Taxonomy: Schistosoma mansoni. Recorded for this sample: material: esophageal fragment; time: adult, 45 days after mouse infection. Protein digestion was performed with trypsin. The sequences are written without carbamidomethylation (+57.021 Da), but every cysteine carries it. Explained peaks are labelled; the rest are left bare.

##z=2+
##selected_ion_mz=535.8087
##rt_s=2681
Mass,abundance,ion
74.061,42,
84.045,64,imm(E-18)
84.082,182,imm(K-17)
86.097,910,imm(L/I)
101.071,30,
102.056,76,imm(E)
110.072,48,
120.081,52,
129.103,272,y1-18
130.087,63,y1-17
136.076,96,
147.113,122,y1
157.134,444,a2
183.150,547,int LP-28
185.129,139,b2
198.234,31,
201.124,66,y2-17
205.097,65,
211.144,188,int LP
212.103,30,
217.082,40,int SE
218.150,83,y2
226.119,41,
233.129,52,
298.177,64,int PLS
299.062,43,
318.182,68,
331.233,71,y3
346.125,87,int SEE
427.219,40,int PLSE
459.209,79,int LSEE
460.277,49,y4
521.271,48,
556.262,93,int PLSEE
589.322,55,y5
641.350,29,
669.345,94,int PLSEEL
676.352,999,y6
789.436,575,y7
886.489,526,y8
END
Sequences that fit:
* ALPLSEELAK - high
Modified residues: none | Chemical formula: C48H83N11O16 | Calculated mass: 1069.6019 Da | Precursor error: +0.9 ppm | Bond coverage: 8 of 9 | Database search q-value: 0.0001 | Protein: Tr-type G domain-containing protein (A0A5K4F8X9) | Species: Schistosoma mansoni